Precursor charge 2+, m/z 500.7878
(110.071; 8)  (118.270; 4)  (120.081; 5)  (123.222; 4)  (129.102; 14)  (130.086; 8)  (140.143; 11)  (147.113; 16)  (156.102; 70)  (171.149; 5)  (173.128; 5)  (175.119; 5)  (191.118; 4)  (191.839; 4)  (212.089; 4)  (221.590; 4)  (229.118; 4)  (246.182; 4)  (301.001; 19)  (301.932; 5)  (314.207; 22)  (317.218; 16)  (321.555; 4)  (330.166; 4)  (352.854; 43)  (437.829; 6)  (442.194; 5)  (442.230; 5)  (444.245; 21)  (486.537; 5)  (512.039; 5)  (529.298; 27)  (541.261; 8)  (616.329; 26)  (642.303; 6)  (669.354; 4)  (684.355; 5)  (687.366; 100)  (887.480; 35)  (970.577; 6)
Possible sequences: {"IK[Lactyl]ASPDAVK": "90%"}
Mods: lactylation on K2
Formula: C44H77N11O15
Mass error: +1.0 ppm
Cleavages seen: 7 of 8
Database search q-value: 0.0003
Order taken from the database: P5-D6
Peaks accounted for:
y1-H2O	129.10
y1-NH3	130.09
y1	147.11
y2	246.18
b2	314.21
y3	317.22
y8^2	444.25
y5	529.30
y6	616.33
y7-H2O	669.35
b6	684.36
y7	687.37
y8	887.48

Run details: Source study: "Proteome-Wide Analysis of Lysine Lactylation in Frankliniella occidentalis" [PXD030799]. In terms of species, the sample is from Frankliniella sp. BIOUG14947-G11. Conditions of this sample: material: whole insect; extract: anti-lactyllysine immunoaffinity enrichment. The peptides result from digestion with trypsin. Mass spectrometer: Q Exactive HF. Fragmentation method: HCD.